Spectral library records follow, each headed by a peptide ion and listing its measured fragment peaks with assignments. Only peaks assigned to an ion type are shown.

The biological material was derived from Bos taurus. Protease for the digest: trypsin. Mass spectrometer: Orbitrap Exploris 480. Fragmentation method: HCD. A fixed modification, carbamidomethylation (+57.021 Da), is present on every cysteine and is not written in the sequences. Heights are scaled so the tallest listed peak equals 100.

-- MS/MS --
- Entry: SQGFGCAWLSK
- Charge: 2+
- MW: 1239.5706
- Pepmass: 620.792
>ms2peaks
[120.081,55] [immonium F]
[129.102,56] [y1-H2O]
[130.086,20] [y1-NH3]
[147.113,36] [y1]
[159.092,14] [immonium W]
[198.087,11] [b2-H2O]
[199.071,22] [b2-NH3]
[216.098,100] [b2]
[234.145,46] [y2]
[256.093,16] [b3-NH3]
[273.119,42] [b3]
[289.096,17] [internal GCA]
[347.229,28] [y3]
[475.175,11] [internal GCAW]
[533.308,28] [y4]
[568.272,15] [y10-H2O²⁺]
[604.346,21] [y5]
[764.370,16] [y6]
[821.398,65] [y7]
[968.465,16] [y8]
[1025.488,99] [y9]
Conf.: confident

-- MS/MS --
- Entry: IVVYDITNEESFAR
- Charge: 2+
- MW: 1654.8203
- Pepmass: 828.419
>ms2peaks
[120.081,7] [immonium F]
[136.076,20] [immonium Y]
[171.149,4] [internal VV-CO]
[175.119,12] [y1]
[185.165,71] [a2]
[187.144,3] [internal IT-CO]
[199.144,5] [internal VV]
[201.123,7] [internal DI-CO]
[213.160,100] [b2]
[215.139,3] [internal IT]
[229.118,3] [internal DI]
[235.144,14] [internal VY-CO]
[246.156,4] [y2]
[251.103,2] [internal YD-CO]
[263.139,6] [internal VY]
[279.098,6] [internal YD]
[312.228,21] [b3]
[378.166,22] [internal VYD]
[392.182,3] [internal YDI]
[393.225,3] [y3]
[477.233,3] [internal VVYD]
[480.256,12] [y4]
[491.251,3] [internal VYDI]
[590.317,5] [b5]
[609.298,11] [y5]
[738.343,8] [y6]
[835.363,3] [y7-NH3]
[852.385,23] [y7]
[935.420,3] [y8-H2O]
[936.407,4] [y8-NH3]
[953.432,63] [y8]
[1048.506,2] [y9-H2O]
[1049.492,2] [y9-NH3]
[1066.517,33] [y9]
[1163.540,3] [y10-H2O]
[1164.525,5] [y10-NH3]
[1181.544,54] [y10]
[1326.597,3] [y11-H2O]
[1327.583,5] [y11-NH3]
[1344.607,63] [y11]
[1443.675,41] [y12]
[1542.749,3] [y13]
Conf.: confident